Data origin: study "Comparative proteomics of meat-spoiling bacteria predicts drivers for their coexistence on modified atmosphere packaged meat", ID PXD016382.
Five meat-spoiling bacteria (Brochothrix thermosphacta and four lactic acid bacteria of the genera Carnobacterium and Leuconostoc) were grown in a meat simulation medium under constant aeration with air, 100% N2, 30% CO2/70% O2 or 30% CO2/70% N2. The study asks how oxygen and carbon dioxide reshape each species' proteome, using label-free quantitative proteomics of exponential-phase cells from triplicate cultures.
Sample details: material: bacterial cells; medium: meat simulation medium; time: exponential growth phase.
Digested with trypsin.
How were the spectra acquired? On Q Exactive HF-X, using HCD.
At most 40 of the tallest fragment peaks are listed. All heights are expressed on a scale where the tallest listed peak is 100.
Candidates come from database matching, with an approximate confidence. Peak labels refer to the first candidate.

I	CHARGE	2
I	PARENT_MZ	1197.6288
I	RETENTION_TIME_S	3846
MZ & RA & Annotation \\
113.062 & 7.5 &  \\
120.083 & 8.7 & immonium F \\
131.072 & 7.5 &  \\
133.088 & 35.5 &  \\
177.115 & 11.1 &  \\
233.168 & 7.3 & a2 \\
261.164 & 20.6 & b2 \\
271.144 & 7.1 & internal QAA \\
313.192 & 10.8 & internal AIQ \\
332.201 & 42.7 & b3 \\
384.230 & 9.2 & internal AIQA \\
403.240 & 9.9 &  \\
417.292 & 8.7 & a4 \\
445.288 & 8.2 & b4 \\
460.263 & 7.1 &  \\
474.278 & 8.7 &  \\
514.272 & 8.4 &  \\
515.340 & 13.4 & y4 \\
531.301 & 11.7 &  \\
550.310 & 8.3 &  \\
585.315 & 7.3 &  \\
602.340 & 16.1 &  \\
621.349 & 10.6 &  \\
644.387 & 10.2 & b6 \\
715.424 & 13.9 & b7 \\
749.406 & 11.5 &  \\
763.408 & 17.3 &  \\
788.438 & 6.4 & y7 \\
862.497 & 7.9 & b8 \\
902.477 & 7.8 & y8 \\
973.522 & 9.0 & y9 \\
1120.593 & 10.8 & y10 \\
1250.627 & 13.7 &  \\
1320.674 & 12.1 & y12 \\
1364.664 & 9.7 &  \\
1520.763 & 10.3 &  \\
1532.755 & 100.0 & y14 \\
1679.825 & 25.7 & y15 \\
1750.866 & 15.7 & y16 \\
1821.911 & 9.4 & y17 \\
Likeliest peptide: FLAIQAAFPDAEFANGTDLLNR
Match confidence: 0.99
Share of listed intensity explained: 63%; Source protein: Aminopeptidase P family protein (ykvY, A0A1D2LE84); Residues: 113-134; Taxon: Brochothrix thermosphacta; Stretches of unproven order: F1-L2, P9-D10, A11-E12, G16-D18, L19-R22
Probable second peptide in the scan: AVGLSGYLLGVNPFDQPGVEAYK [z=2] - 763.408 y7 | 1250.627 y11 | 1364.664 y12 | 1520.763 y14